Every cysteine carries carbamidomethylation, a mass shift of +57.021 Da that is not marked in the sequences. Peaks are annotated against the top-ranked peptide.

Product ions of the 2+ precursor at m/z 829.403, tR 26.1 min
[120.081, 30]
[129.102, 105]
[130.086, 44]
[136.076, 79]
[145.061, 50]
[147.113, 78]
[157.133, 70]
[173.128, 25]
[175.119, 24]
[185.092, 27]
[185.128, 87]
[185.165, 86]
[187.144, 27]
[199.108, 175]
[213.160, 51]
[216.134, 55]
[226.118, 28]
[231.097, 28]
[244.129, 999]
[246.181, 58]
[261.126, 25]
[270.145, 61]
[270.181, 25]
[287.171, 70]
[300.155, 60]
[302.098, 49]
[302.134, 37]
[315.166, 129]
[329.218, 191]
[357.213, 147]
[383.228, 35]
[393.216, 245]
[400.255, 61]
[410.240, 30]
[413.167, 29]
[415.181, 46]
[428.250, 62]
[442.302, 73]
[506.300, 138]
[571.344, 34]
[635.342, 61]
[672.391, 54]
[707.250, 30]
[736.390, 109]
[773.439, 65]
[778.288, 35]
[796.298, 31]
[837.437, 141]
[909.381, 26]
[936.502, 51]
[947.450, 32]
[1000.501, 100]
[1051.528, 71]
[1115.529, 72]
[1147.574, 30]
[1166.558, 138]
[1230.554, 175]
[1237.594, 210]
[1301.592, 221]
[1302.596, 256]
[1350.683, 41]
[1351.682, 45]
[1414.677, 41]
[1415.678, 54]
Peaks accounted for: 147.113 (y(1)); 246.181 (y(2)); 393.216 (y(3)); 506.300 (y(4)); 635.342 (y(5)); 736.390 (y(6)); 837.437 (y(7)); 1000.501 (y(8)); 1115.529 (y(9)); 1230.554 (y(10)); 1301.592 (y(11)); 1414.677 (y(12)); 145.061 (b(2)); 244.129 (b(3)); 357.213 (b(4)); 428.250 (b(5)); 129.102 (y(1)-H2O); 130.086 (y(1)-NH3); 442.302 (y(4)-CH4SO); 571.344 (y(5)-CH4SO); 672.391 (y(6)-CH4SO); 773.439 (y(7)-CH4SO); 936.502 (y(8)-CH4SO); 1051.528 (y(9)-CH4SO); 1166.558 (y(10)-CH4SO); 1237.594 (y(11)-CH4SO); 1350.683 (y(12)-CH4SO); 226.118 (b(3)-H2O); 410.240 (b(5)-H2O); 216.134 (a(3)); 329.218 (a(4)); 400.255 (a(5)); 157.133 (int IA-CO); 185.128 (int IA); 185.165 (int VI-CO); 213.160 (int VI); 231.097 (int TE); 261.126 (int IM[+15.9949]); 270.181 (int GVI); 300.155 (int IAD); 302.098 (int ADD); 415.181 (int IADD); 136.076 (imm. Y); 1302.596 (y(11) 13C); 1351.682 (y(12)-CH4SO 13C); 1415.678 (y(12) 13C)
Candidate sequences:
1. SGVIADDYTTEIM[+15.9949]VK (prob. 99%)
Chemical formula: C71H116N16O27S | Theoretical neutral mass: 1656.7917 Da | Explained intensity: 85% | Cleavages seen: 13 of 14 | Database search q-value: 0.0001 | Species: Coprothermobacter proteolyticus | Precursor neutral mass: 1656.791 Da | Stretches of unproven order: S1-G2

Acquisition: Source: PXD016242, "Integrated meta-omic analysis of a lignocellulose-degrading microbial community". Sample details: organism: SEM1b microbial consortium (Ruminiclostridium thermocellum, Coprothermobacter proteolyticus, Methanothermobacter thermautotrophicus and others); material: cells from culture; medium: spruce cellulose medium; time: 13 h. Peptides were produced with trypsin as the protease. For these measurements the instrument was Q Exactive and fragmentation was done by HCD.